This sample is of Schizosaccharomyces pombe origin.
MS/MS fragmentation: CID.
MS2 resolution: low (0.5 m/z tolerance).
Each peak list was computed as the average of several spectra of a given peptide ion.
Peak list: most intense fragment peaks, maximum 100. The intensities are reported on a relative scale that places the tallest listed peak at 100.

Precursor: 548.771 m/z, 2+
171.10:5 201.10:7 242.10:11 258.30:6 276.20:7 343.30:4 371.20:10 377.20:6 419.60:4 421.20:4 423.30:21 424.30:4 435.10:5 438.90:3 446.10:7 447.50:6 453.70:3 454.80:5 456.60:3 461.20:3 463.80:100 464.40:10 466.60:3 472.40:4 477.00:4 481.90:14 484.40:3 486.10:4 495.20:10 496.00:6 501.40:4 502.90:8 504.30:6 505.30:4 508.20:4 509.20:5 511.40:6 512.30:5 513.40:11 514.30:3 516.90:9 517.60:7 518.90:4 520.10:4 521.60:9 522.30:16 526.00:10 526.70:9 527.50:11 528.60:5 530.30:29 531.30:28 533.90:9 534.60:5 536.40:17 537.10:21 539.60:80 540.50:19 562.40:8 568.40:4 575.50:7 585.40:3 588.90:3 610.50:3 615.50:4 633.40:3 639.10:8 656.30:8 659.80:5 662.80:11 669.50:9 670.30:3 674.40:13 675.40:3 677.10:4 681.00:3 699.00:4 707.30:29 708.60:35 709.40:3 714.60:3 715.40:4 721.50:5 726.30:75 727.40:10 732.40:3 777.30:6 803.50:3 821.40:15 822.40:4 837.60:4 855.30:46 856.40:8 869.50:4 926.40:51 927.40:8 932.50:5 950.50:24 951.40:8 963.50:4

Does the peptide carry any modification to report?
Yes, it carries oxidation on M6.

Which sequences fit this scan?
GLAEGM[Oxidation]VFEK [99%]

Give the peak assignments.
171.10 = b2, 242.10 = b3, 276.20 = y2, 343.30 = a4, 371.20 = b4, 423.30 = y3, 424.30 = y3 M+1, 463.80 = y8^2, 504.30 = y4-H2O, 522.30 = y4, 539.60 = p-H2O^2, 656.30 = b7-H2O, 669.50 = y5, 674.40 = b7, 675.40 = b7 M+1, 726.30 = y6, 727.40 = y6 M+1, 821.40 = b8, 822.40 = b8 M+1, 855.30 = y7, 856.40 = y7 M+1, 926.40 = y8, 927.40 = y8 M+1, 932.50 = b9-H2O, 950.50 = b9, 951.40 = b9 M+1

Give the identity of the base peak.
m/z 463.80 is y8^2: the last 8 residues (AEGMVFEK), charge 2+.